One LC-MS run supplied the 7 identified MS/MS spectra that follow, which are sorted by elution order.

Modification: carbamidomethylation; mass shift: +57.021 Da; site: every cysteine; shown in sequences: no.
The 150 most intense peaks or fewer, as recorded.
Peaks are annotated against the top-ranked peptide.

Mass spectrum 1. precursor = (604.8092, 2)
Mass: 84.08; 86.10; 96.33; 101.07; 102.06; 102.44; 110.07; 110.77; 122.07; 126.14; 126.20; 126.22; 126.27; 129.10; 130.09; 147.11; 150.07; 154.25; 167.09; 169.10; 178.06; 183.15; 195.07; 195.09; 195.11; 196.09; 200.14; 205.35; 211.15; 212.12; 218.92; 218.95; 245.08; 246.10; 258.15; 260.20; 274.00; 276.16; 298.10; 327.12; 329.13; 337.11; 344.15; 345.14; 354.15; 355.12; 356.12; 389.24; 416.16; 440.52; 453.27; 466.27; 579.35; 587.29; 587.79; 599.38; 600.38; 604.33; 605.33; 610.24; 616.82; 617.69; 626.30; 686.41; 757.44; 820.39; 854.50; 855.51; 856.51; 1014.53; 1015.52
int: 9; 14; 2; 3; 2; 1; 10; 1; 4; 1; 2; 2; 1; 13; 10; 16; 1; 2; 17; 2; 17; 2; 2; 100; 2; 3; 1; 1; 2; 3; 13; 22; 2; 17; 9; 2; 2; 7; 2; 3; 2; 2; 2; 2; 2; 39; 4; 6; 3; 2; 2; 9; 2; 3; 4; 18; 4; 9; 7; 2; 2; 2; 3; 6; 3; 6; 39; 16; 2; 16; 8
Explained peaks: 195.09 -> b2 | 854.50 -> y8 | 355.12 -> b3 | 599.38 -> y5 | 167.09 -> a2 | 855.51 -> y8 isotope | 1014.53 -> y9 | 147.11 -> y1 | 86.10 -> imm. L/I | 129.10 -> y1-H2O | 130.09 -> y1-NH3 | 110.07 -> imm. H | 84.08 -> imm. K-NH3 | 258.15 -> y2-H2O | 466.27 -> internal PASPI | 1015.52 -> y9 isotope | 276.16 -> y2 | 389.24 -> y3 | 686.41 -> y6 | 820.39 -> b8 | 600.38 -> y5 isotope | 356.12 -> b3 isotope | 196.09 -> b2 isotope | 327.12 -> a3 | 416.16 -> internal CPAS | 757.44 -> y7 | 453.27 -> internal PIIE | 169.10 -> internal PA | 183.15 -> internal PI-CO | 211.15 -> internal PI | 579.35 -> internal PASPII | 345.14 -> b7-H2O^2+ | 610.24 -> b6 | 354.15 -> b7^2+ | 856.51 -> y8 2nd isotope | 102.06 -> imm. E | 298.10 -> internal HC | 337.11 -> b3-H2O | 329.13 -> internal CPA
Candidate: GHCPASPIIEK [99%]
Monoisotopic mass: 1207.6019 Da
Mass error: +1.6 ppm
Backbone bonds with an ion: 9 of 10

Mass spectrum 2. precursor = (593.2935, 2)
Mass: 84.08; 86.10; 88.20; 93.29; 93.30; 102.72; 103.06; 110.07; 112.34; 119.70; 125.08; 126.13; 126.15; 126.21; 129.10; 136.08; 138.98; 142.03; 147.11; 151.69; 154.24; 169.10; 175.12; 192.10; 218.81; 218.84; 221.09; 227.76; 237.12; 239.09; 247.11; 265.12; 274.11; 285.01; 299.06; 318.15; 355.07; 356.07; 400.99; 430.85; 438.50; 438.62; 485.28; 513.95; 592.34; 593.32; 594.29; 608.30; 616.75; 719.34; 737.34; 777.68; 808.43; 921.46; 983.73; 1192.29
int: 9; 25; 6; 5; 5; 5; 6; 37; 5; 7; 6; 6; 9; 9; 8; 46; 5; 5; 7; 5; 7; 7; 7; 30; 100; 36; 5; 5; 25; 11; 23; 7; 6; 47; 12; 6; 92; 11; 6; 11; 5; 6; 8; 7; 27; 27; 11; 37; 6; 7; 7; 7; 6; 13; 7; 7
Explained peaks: 136.08 -> imm. Y | 608.30 -> y5 | 237.12 -> a2 | 86.10 -> imm. L/I | 247.11 -> b2-H2O | 921.46 -> y8 | 84.08 -> imm. K-NH3 | 129.10 -> y1-H2O | 737.34 -> y6 | 265.12 -> b2 | 147.11 -> y1 | 719.34 -> y6-H2O | 318.15 -> b3-H2O
Candidate: YTALEPNYSK [90%]
Monoisotopic mass: 1184.5714 Da
Mass error: +0.9 ppm
Backbone bonds with an ion: 4 of 9

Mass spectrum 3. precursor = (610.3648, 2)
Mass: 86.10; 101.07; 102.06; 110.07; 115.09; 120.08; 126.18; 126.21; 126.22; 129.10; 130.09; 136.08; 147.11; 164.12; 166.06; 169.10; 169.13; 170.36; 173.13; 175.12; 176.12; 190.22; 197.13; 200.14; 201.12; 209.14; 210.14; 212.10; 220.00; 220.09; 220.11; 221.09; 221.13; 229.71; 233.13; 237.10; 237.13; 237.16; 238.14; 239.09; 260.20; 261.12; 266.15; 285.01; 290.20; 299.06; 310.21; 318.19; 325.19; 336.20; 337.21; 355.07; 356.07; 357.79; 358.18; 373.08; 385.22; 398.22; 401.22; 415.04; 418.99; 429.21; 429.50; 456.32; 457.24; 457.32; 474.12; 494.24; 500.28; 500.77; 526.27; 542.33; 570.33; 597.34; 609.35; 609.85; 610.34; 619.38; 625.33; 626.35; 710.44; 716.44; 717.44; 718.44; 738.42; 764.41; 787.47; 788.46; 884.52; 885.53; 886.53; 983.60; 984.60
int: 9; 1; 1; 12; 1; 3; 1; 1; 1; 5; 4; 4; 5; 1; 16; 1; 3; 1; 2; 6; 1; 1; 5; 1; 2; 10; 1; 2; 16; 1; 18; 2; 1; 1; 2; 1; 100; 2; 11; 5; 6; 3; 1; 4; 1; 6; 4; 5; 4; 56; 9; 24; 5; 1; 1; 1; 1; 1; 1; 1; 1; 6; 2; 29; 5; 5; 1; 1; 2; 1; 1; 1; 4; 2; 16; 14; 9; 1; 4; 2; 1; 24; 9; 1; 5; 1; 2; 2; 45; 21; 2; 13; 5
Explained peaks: 237.13 -> b2 | 336.20 -> b3 | 884.52 -> y8 | 456.32 -> y4 | 716.44 -> y6 | 885.53 -> y8 isotope | 983.60 -> y9 | 110.07 -> imm. H | 238.14 -> b2 isotope | 209.14 -> a2 | 86.10 -> imm. L/I | 337.21 -> b3 isotope | 717.44 -> y6 isotope | 260.20 -> y2 | 457.24 -> internal PYPV | 457.32 -> y4 isotope | 318.19 -> b3-H2O | 197.13 -> internal VP | 984.60 -> y9 isotope | 129.10 -> y1-H2O | 147.11 -> y1 | 625.33 -> internal PAPYPV | 136.08 -> imm. Y | 310.21 -> internal PVI | 570.33 -> internal PYPVI | 130.09 -> y1-NH3 | 169.13 -> internal VP-CO | 261.12 -> internal PY | 886.53 -> y8 2nd isotope | 787.47 -> y7 | 233.13 -> internal PY-CO | 764.41 -> b7 | 169.10 -> internal PA | 619.38 -> y5 | 358.18 -> internal PYP | 526.27 -> internal PAPYP | 718.44 -> y6 2nd isotope | 266.15 -> internal PAP | 210.14 -> a2 isotope
Candidate: VHVPAPYPVIK [99%]
Monoisotopic mass: 1218.7125 Da
Mass error: +2.1 ppm
Backbone bonds with an ion: 8 of 10

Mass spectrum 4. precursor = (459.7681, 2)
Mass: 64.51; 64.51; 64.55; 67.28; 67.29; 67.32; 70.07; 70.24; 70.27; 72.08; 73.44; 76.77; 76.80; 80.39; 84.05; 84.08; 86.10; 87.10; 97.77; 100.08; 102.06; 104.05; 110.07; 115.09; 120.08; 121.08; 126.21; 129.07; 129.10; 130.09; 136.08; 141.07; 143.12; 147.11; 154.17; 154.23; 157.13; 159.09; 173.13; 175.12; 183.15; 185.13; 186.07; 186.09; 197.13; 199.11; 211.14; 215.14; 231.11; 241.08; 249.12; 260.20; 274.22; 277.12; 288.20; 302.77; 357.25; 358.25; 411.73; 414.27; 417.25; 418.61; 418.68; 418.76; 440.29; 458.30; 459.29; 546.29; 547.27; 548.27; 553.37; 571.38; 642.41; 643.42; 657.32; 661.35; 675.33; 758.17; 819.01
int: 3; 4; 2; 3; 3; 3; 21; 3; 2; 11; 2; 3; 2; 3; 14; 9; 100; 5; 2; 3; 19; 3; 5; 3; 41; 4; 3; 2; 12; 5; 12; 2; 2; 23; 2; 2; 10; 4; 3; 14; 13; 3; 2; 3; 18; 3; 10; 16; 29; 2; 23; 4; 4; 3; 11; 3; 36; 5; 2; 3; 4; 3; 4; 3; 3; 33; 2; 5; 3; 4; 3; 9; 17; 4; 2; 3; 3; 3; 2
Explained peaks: 86.10 -> imm. L/I | 120.08 -> imm. F | 357.25 -> y3 | 249.12 -> a2 | 147.11 -> y1 | 70.07 -> imm. P | 102.06 -> a1 | 197.13 -> internal LT-H2O | 642.41 -> y6 | 215.14 -> internal LT | 84.05 -> imm. E-H2O | 183.15 -> internal PI-CO | 129.10 -> y1-H2O | 157.13 -> internal AL-CO | 211.14 -> internal PI | 84.08 -> imm. K-NH3 | 571.38 -> y5 | 87.10 -> imm. L/I isotope | 130.09 -> y1-NH3 | 358.25 -> y3 isotope | 643.42 -> y6 isotope | 260.20 -> y2 | 121.08 -> imm. F isotope | 553.37 -> y5-H2O | 185.13 -> internal AL | 440.29 -> y4-H2O | 277.12 -> b2 | 199.11 -> internal TP
Candidate: EFALTPIK [95%]
Monoisotopic mass: 917.5222 Da
Mass error: -0.6 ppm
Backbone bonds with an ion: 5 of 7

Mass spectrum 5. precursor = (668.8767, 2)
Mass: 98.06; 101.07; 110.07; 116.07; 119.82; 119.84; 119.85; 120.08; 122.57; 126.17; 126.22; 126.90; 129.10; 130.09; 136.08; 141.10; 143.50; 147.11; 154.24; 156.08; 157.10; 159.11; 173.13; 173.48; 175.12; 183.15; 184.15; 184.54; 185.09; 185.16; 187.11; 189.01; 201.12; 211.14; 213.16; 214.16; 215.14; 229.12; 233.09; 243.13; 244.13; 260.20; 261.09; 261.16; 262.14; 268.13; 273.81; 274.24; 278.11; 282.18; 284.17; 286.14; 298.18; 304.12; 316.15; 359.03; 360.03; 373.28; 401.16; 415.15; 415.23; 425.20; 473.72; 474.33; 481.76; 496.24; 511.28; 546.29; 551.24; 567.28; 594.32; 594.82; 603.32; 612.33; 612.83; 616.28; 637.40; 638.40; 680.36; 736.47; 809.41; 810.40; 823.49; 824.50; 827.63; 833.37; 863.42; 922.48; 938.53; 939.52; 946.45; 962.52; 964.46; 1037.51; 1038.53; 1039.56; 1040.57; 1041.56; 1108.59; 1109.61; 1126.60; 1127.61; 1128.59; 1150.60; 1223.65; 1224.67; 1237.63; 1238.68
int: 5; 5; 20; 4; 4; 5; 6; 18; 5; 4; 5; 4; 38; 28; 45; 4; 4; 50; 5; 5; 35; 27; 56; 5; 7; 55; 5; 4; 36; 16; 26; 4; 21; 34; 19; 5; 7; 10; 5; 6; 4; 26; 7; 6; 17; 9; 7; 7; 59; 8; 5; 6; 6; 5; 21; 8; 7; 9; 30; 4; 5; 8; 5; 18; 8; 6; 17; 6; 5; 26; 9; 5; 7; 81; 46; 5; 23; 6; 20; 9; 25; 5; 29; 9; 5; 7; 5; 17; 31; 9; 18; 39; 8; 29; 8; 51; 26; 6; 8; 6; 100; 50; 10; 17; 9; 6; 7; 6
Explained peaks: 1126.60 -> y10 | 612.33 -> y11^2+ | 183.15 -> a2 | 1039.56 -> y9 | 1127.61 -> y10 isotope | 147.11 -> y1 | 612.83 -> y11^2+ isotope | 136.08 -> imm. Y | 129.10 -> y1-H2O | 185.09 -> internal PS | 157.10 -> internal PS-CO | 211.14 -> b2 | 938.53 -> y8 | 401.16 -> internal PSTD | 823.49 -> y7 | 130.09 -> y1-NH3 | 159.11 -> internal SV-CO | 1040.57 -> y9 isotope | 187.11 -> internal SV | 260.20 -> y2 | 637.40 -> y5 | 474.33 -> y4 | 946.45 -> b9-H2O | 511.28 -> y9-H2O^2+ | 373.28 -> y3 | 824.50 -> y7 isotope | 939.52 -> y8 isotope | 268.13 -> internal PST-H2O | 1223.65 -> y11 | 736.47 -> y6 | 964.46 -> b9 | 1108.59 -> y10-H2O | 215.14 -> internal TL | 603.32 -> y11-H2O^2+ | 286.14 -> internal PST | 496.24 -> b5-H2O | 298.18 -> b3 | 638.40 -> y5 isotope | 863.42 -> b8 | 304.12 -> internal STD | 184.15 -> a2 isotope
Candidate: LPSTDSVYTLLK [90%]
Monoisotopic mass: 1335.7286 Da
Mass error: +7.7 ppm
Backbone bonds with an ion: 11 of 11

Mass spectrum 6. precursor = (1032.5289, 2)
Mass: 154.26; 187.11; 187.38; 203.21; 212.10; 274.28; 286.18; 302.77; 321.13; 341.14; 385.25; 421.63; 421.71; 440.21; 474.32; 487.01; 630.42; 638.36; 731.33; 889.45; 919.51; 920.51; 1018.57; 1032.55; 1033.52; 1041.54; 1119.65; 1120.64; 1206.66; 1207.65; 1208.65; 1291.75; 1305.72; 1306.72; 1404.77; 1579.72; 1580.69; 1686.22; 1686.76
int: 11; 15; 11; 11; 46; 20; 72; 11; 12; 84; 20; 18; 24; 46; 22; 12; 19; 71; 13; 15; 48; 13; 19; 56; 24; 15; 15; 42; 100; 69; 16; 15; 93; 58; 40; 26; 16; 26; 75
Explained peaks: 1206.66 -> y12 | 1305.72 -> y13 | 341.14 -> internal PNE | 1686.76 -> b17-NH3 | 286.18 -> internal VVS | 1306.72 -> y13 isotope | 919.51 -> y9 | 440.21 -> internal PNEV | 1404.77 -> y14 | 474.32 -> y4 | 630.42 -> y6 | 1018.57 -> y10 | 1119.65 -> y11
Candidate: GFDPNEVVSTVSSDGVLTLK [90%]
Monoisotopic mass: 2063.0423 Da
Mass error: +0.5 ppm
Backbone bonds with an ion: 8 of 19

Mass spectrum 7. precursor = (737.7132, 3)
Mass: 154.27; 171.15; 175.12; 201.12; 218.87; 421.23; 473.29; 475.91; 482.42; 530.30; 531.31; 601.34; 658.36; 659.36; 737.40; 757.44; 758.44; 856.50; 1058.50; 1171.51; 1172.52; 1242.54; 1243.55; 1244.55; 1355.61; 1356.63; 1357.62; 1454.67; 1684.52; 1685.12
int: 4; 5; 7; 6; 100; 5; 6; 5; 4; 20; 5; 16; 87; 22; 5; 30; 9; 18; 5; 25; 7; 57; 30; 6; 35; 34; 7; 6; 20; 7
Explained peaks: 658.36 -> y8 | 1242.54 -> b11 | 1355.61 -> b12 | 1243.55 -> b11 isotope | 757.44 -> y9 | 1171.51 -> b10 | 659.36 -> y8 isotope | 530.30 -> y6 | 856.50 -> y10 | 601.34 -> y7 | 758.44 -> y9 isotope | 175.12 -> y1 | 1244.55 -> b11 2nd isotope | 473.29 -> y5 | 531.31 -> y6 isotope
Candidate: (pyro)-QYPVVDHAYDAIVVGAGGAGLR [90%]
Monoisotopic mass: 2210.1120 Da
Mass error: +2.6 ppm
Backbone bonds with an ion: 9 of 21

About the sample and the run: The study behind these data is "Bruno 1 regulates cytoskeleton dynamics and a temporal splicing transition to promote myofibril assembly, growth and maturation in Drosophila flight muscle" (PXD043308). The sample was prepared from Drosophila melanogaster. The sample: material: flight muscle. The protease used was trypsin. Spectra were acquired by HCD fragmentation; the instrument was Q Exactive HF.